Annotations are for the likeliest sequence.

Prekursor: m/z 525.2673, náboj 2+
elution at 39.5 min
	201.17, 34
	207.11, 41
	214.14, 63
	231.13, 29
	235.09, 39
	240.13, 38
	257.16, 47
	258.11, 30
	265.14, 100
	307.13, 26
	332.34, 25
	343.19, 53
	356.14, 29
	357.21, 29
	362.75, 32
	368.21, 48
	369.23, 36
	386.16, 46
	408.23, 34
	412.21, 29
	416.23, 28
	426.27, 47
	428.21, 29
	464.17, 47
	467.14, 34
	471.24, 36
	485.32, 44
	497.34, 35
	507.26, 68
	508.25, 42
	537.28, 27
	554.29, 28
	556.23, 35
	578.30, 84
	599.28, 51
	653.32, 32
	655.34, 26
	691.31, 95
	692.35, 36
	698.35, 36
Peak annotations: 265.14 [y2] | 214.14 [b2] | 343.19 [b3] | 471.24 [b4] | 599.28 [b5] | 698.35 [b6]
First choice: [+43.0058]-AVEQQVSFV [0.90]
Modifications: carbamylation on the N-terminus | Monoisotopic mass: 1048.5189 Da | Matched intensity: 20% | Measured neutral mass: 1048.520 Da

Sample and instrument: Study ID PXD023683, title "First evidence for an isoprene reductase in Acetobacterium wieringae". Protease used: trypsin. Instrument used: Orbitrap Fusion Lumos. Fragmentation used: HCD. MS2 resolution: low (0.5 m/z tolerance).